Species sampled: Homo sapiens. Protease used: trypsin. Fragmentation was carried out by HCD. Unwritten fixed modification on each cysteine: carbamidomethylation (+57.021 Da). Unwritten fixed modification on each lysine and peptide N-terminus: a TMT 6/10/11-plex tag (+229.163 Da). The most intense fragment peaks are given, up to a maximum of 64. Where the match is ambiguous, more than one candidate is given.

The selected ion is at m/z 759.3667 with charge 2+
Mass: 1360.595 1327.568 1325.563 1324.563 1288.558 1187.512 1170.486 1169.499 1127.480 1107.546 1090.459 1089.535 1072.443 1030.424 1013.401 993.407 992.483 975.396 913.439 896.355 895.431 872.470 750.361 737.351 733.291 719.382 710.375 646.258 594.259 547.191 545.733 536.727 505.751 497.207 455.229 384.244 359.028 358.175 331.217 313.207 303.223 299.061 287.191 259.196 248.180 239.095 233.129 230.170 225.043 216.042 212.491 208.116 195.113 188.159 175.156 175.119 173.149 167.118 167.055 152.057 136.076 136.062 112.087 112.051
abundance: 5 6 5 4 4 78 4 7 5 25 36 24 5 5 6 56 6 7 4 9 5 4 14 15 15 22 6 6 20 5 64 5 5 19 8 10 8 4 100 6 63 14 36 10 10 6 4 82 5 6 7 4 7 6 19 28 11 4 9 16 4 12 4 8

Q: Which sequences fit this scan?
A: TPPPYSVY(+79.97)ER
Probability correct: 0.99

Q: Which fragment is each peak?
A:
112.087 → immonium R-NH3
136.076 → immonium Y
167.118 → int PP-CO
175.119 → y1
195.113 → int PP
216.042 → immonium Y(ph)
230.170 → cleaved tag
303.223 → a1
331.217 → b1
358.175 → int PPY
455.229 → int PPPY
497.207 → y7++
536.727 → y8-H2O++
545.733 → y8++
547.191 → y3
594.259 → y9++
646.258 → y4
710.375 → parent-H3PO4++
733.291 → y5
750.361 → parent-H2O++
872.470 → b6
896.355 → y6
975.396 → y7-H2O
993.407 → y7
1072.443 → y8-H2O
1090.459 → y8
1169.499 → y9-H2O
1170.486 → y9-NH3
1187.512 → y9

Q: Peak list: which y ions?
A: y1, y3, y4, y5, y6, y7, y8 and y9.